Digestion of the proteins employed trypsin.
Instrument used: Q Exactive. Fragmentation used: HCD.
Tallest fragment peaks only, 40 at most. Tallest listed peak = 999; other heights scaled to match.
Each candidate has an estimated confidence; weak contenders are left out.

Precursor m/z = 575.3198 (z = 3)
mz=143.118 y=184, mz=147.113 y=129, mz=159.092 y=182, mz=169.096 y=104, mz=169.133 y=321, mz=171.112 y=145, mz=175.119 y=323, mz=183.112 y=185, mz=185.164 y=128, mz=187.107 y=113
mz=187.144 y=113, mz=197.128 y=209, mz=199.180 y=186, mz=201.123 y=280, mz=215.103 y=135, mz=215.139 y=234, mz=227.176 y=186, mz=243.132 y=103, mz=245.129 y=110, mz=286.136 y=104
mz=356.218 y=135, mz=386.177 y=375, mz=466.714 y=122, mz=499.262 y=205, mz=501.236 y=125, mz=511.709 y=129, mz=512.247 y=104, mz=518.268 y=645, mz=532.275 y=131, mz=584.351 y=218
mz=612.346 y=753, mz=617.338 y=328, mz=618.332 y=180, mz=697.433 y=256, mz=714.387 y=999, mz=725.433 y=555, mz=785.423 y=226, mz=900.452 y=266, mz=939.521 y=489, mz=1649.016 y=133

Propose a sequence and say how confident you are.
{"GRGDILLVDAPVSGGAAR": "confident"}

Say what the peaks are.
169.096 internal AP
169.133 internal PV-CO
175.119 y1
187.107 internal VS
197.128 internal PV
199.180 internal IL-CO
215.103 internal VD
227.176 internal IL
386.177 b4
499.262 b5
501.236 y6-NH3
518.268 y6
584.351 a6
612.346 b6
617.338 y7
697.433 a7
714.387 y8
725.433 b7
785.423 y9
900.452 y10
939.521 b9

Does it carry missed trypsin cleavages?
It contains 1, located after R2.

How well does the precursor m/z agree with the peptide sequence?
That is an error of -0.1 ppm, since the calculated m/z is 575.3198.